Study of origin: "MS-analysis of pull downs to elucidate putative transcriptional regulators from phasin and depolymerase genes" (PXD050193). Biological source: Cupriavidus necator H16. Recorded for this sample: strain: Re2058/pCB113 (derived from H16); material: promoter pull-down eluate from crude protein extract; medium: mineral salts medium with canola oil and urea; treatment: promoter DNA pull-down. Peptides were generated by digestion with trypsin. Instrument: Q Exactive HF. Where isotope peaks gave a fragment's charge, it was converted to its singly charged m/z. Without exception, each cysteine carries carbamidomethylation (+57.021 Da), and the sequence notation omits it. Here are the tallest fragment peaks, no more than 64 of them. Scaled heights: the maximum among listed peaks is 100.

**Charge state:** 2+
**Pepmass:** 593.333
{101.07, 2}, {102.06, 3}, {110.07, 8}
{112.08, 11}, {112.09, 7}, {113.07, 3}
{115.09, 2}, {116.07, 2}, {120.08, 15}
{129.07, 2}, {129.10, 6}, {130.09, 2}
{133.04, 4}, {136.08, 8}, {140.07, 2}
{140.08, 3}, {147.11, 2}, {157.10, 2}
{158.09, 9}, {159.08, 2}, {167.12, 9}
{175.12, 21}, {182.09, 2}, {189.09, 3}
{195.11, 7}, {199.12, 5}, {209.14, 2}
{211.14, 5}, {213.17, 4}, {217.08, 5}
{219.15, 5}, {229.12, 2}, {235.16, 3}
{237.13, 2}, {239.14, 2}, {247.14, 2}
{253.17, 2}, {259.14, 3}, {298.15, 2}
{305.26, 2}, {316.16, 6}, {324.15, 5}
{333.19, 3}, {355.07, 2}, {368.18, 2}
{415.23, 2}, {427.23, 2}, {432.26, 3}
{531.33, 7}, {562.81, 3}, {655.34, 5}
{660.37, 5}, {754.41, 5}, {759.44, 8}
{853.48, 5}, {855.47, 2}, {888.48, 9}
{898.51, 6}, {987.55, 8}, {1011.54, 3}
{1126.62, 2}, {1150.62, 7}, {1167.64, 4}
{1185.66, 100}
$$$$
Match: (+42.01)-RVEVEVVGTR - 0.90
Mods: acetylation on the N-terminus
Molecular formula: C50H88N16O17
Calculated monoisotopic mass: 1184.6513 Da
Backbone bonds with an ion: 8 of 9
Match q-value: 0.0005
Observed mass: 1184.651 Da
Explained peaks: imm. E = 102.06 | imm. R-NH3 = 112.09 | y1-NH3 = 158.09 | y1 = 175.12 | b1 = 199.12 | y2-NH3 = 259.14 | y3-NH3 = 316.16 | y3 = 333.19 | y4-NH3 = 415.23 | b3 = 427.23 | y4 = 432.26 | y5 = 531.33 | b5 = 655.34 | y6 = 660.37 | b6 = 754.41 | y7 = 759.44 | b7 = 853.48 | y8 = 888.48 | y9 = 987.55 | b9 = 1011.54 | precursor = 1185.66